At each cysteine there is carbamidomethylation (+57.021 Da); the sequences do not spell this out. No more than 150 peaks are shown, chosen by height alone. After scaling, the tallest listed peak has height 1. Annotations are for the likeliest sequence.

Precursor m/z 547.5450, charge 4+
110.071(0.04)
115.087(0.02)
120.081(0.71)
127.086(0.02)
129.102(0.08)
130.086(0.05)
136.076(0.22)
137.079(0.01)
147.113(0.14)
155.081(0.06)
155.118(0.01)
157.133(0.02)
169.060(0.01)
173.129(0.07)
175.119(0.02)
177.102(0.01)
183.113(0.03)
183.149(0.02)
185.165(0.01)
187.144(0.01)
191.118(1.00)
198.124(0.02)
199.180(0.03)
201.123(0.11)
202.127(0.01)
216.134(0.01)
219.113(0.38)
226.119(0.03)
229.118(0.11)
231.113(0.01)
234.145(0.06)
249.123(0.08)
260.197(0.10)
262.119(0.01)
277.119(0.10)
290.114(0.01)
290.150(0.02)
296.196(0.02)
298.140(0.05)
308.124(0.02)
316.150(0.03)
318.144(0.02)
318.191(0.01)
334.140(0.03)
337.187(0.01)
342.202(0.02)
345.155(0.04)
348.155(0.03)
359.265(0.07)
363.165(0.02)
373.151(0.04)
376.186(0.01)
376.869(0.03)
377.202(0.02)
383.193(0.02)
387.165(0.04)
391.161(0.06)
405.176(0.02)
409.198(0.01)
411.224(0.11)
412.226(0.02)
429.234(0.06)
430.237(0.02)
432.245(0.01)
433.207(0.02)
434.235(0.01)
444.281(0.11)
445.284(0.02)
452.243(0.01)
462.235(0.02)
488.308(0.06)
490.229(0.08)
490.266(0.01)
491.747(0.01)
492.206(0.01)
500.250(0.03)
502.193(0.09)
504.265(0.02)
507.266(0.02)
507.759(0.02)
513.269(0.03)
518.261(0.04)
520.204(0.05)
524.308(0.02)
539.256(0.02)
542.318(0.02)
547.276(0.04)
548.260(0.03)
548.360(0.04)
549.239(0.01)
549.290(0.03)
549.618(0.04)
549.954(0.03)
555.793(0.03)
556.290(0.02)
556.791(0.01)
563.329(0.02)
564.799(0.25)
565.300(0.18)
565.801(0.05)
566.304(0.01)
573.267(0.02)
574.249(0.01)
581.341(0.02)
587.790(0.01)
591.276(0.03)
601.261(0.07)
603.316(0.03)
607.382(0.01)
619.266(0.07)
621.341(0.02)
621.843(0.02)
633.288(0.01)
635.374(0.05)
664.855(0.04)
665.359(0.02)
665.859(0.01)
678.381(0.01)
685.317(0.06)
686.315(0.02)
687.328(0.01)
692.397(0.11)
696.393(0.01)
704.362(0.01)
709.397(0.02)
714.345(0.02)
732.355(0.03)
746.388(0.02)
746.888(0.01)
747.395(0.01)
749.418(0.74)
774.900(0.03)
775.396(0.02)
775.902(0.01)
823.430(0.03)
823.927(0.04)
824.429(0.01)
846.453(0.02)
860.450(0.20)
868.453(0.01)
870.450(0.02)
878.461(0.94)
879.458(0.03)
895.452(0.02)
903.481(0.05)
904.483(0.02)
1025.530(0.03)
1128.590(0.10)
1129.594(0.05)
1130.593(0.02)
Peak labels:
  110.071 immonium H
  129.102 y1-H2O
  130.086 y1-NH3
  136.076 immonium Y
  137.079 immonium Y 13C
  147.113 y1
  201.123 a2
  202.127 a2 13C
  216.134 y2-H2O
  229.118 b2
  234.145 y2
  290.114 internal GYS-H2O
  298.140 internal DIS-H2O
  308.124 internal GYS
  316.150 internal DIS
  318.144 internal PGY
  342.202 b3
  376.869 y10+++
  377.202 y10+++ 13C
  405.176 internal PGYS
  411.224 b4-H2O
  412.226 b4-H2O 13C
  429.234 b4
  430.237 b4 13C
  444.281 y4
  445.284 y4 13C
  452.243 y8++
  507.266 y9-H2O++
  507.759 y9-NH3++
  518.261 internal PGYSL
  524.308 b5-H2O
  542.318 b5
  548.260 internal PQGHQ
  549.290 y15+++
  555.793 y10-H2O++
  556.290 y10-H2O++ 13C
  556.791 y10-H2O++ 13C2
  563.329 y5-H2O
  564.799 y10++
  565.300 y10++ 13C
  565.801 y10++ 13C2
  566.304 y10++ 13C3
  581.341 y5
  621.341 y11++
  621.843 y11++ 13C
  664.855 y12++
  665.359 y12++ 13C
  665.859 y12++ 13C2
  678.381 b7-H2O
  685.317 internal PQGHQH
  686.315 internal PQGHQH 13C
  696.393 b7
  709.397 y6
  746.388 y13++
  746.888 y13++ 13C
  747.395 y13++ 13C2
  774.900 y14++
  775.396 y14++ 13C
  775.902 y14++ 13C2
  823.430 y15++
  823.927 y15++ 13C
  824.429 y15++ 13C2
  846.453 y7
  903.481 y8
  904.483 y8 13C
  1128.590 y10
  1129.594 y10 13C
  1130.593 y10 13C2
Leading candidate: IDISLPGYSLPQGHQHPLSK
Match confidence: almost certain, 99%
Chemical formula: C99H155N27O29
Calculated monoisotopic mass: 2186.1484 Da
Precursor mass error: +1.1 ppm
Protein: Phenylalanine--tRNA ligase alpha subunit (pheS, A0A857DF39)
Protein's organism: Dehalobacter restrictus
Observed mass: 2186.151 Da

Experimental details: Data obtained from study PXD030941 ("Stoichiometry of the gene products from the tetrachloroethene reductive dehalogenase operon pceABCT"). The sample analysed here came from Dehalobacter restrictus. Protein digestion was performed with trypsin. The instrument was Orbitrap Exploris 480, and the fragmentation method was HCD.